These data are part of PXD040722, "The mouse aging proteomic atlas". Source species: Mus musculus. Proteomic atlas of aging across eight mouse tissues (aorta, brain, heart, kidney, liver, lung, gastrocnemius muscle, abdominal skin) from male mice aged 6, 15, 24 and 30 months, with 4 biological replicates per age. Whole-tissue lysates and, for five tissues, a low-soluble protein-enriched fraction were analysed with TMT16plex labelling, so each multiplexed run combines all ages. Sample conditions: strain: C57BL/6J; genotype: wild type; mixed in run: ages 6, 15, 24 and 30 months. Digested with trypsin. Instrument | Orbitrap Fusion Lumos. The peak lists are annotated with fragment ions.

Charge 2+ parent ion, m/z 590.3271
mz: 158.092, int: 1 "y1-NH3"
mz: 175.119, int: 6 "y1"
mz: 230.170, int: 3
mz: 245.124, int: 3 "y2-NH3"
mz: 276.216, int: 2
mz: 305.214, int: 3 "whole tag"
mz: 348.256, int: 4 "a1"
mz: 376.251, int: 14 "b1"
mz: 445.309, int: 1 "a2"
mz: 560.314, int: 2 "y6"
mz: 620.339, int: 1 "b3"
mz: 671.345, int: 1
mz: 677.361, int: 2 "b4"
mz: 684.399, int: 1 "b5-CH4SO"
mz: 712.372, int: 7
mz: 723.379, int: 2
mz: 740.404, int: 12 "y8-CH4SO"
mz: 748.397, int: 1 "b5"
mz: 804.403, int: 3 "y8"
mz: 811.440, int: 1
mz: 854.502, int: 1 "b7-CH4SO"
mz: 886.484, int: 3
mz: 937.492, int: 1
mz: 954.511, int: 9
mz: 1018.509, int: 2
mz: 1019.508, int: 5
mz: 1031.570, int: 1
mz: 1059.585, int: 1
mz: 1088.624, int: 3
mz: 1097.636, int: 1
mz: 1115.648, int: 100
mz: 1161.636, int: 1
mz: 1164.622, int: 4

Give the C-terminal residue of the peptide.
Arginine, symbol R.

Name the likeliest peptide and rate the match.
1. [+304.2071]-APM[+15.9949]GAGISR - 0.99

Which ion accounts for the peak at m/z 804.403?
The ion y8 gives the peak at m/z 804.403; it corresponds to the last 8 residues (PMGAGISR), charge 1+.